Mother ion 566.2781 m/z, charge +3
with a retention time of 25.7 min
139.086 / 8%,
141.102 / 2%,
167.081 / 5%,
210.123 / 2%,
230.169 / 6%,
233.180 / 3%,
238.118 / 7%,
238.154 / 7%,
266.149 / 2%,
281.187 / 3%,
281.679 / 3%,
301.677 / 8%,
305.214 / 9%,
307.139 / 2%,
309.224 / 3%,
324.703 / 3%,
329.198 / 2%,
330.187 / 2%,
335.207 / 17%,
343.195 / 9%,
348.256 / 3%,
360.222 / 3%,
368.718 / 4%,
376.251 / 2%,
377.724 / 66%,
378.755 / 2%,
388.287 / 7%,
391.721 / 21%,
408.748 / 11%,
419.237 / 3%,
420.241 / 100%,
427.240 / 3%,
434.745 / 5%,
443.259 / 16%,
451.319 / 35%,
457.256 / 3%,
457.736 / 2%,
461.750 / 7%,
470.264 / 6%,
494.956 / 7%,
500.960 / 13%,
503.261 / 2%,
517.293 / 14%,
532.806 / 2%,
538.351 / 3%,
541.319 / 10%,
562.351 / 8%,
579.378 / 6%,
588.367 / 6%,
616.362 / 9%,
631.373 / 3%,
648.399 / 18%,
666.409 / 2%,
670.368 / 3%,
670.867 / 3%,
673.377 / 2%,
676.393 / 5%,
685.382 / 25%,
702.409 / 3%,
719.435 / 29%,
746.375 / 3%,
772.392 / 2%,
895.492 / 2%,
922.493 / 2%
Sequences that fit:
  (+304.21)-DPVS(+79.97)PAS(+79.97)QK(+304.21) [firm, 99%]
Modifications: a TMTpro tag on the N-terminus, phosphorylation on S4, phosphorylation on S7 and a TMTpro tag on K9
Monoisotopic mass: 1695.8131 Da
Mass error: -0.4 ppm
Matched intensity: 49%
Backbone bonds with an ion: 7 of 8
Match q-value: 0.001
Species: Homo sapiens
Observed mass: 1695.812 Da
Annotated peaks: 281.679 y2-NH3(2+) | 305.214 tag ion | 324.703 y3-H3PO4(2+) | 360.222 y4-H3PO4(2+) | 408.748 y5-H3PO4(2+) | 420.241 b1 | 451.319 y1 | 457.736 y5(2+) | 517.293 b2 | 562.351 y2-NH3 | 579.378 y2 | 588.367 a3 | 616.362 b3 | 648.399 y3-H3PO4 | 685.382 b4-H3PO4 | 719.435 y4-H3PO4 | 746.375 y3

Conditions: The sample was prepared from Homo sapiens. Peptides were produced with trypsin as the protease. Fragmentation: HCD; instrument: Orbitrap Eclipse.